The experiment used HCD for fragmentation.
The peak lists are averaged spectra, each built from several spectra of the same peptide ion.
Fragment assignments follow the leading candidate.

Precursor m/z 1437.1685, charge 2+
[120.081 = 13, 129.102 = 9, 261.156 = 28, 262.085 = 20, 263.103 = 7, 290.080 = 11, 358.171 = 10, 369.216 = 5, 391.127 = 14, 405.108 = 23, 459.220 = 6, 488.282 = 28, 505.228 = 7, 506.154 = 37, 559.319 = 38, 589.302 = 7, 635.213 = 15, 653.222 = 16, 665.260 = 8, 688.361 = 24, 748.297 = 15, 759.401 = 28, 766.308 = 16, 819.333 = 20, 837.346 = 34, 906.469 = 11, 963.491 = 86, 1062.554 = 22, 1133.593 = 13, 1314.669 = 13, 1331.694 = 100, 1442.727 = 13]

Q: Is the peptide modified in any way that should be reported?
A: Yes. Modification list: carbamidomethylation on C2.

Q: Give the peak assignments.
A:
- y13, 1331.69
- y9, 963.49
- y5, 559.32
- b4, 506.15
- b7, 837.35
- y2, 261.16
- y7, 759.40
- y4, 488.28
- y6, 688.36
- C[+57.0215]ED internal, 405.11
- y10, 1062.55
- b7-18, 819.33
- b2, 262.09
- b6, 766.31
- b5, 653.22
- b5-18, 635.21
- b6-18, 748.30
- b3, 391.13
- y11, 1133.59
- y13-17, 1314.67
- immonium F, 120.08
- y14-17, 1442.73
- C[+57.0215]E internal, 290.08
- y8, 906.47
- y3-17, 358.17
- y1-18, 129.10
- DF internal, 263.10
- EDFL internal, 505.23
- PTAV internal, 369.22

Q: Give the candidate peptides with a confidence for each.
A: TC[+57.0215]EDFLAVDESFQPTAVGFAEALNNK (almost certain)